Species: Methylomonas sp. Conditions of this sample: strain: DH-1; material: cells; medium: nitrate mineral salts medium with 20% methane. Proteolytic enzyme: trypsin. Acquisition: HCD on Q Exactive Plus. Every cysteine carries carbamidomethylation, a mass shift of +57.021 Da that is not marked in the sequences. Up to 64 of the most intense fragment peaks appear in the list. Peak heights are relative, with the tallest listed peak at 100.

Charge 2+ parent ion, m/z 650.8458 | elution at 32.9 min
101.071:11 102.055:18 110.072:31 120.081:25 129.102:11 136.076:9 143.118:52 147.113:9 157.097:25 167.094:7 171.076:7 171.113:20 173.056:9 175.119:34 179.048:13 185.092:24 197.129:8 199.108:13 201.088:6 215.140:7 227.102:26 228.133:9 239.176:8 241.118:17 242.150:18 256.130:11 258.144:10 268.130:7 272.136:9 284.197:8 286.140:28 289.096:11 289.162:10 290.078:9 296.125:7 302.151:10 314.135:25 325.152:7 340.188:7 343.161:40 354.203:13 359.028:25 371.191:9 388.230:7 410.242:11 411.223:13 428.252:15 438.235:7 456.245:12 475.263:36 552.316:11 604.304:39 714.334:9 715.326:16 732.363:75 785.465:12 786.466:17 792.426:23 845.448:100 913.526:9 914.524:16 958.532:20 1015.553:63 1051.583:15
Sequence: DGLGLLQESVNR (confidence 99%)
Formula: C54H93N17O20
Precursor error: -0.9 ppm
Peak annotations:
mz,ion
101.07,Imm-Q
102.06,Imm-E
143.12,int(GL-CO)
171.11,int(GL)
173.06,b2
175.12,y1
228.13,int(GLG)
242.15,int(LQ)
258.14,a3
268.13,b3-H2O
272.14,y2-NH3
284.20,int(LGL)
286.14,b3
289.16,y2
325.15,b4-H2O
343.16,b4
371.19,int(LQE)
388.23,y3
428.25,a5
438.24,b5-H2O
456.25,b5
475.26,y4
604.30,y5
732.36,y6
845.45,y7
958.53,y8
1015.55,y9